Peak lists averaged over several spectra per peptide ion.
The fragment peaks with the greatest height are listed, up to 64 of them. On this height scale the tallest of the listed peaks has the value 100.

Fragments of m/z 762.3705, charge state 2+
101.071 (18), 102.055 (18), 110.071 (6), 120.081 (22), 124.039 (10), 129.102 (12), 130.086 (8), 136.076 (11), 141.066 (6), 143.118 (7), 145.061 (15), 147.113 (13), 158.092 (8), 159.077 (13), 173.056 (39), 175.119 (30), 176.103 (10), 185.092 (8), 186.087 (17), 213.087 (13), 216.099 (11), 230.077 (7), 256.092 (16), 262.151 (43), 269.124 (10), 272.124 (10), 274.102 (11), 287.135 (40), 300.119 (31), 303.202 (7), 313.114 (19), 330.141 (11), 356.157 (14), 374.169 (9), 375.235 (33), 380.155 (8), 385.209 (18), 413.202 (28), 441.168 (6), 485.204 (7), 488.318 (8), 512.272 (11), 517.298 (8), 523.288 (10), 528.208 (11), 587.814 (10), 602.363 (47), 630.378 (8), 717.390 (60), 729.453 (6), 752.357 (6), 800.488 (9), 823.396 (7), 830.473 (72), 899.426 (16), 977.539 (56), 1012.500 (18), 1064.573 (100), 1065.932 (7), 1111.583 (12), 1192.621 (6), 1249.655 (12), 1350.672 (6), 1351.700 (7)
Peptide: E(+43.99)TGQSFLDNILSR - secure, 99%
Chemical formula: C64H102N18O25 | Bond coverage: 11 of 12 | From protein: Oligopeptidase A (prlC, P27298) | Residues: 637-649 | Species: Escherichia coli
Fragment matches: 101.071 -> immonium Q, 120.081 -> immonium F, 141.066 -> internal TG-H2O, 158.092 -> y1-NH3, 159.077 -> internal TG, 175.119 -> y1, 186.087 -> internal GQ, 216.099 -> internal QS, 230.077 -> internal DN, 262.151 -> y2, 269.124 -> internal TGQ-H2O, 287.135 -> internal TGQ, 374.169 -> internal TGQS, 375.235 -> y3, 488.318 -> y4, 587.814 -> y10-H2O^2+, 602.363 -> y5, 717.390 -> y6, 830.473 -> y7, 977.539 -> y8, 1064.573 -> y9, 1192.621 -> y10, 1249.655 -> y11

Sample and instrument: Taxon: Escherichia coli. The peptide ions were fragmented by HCD.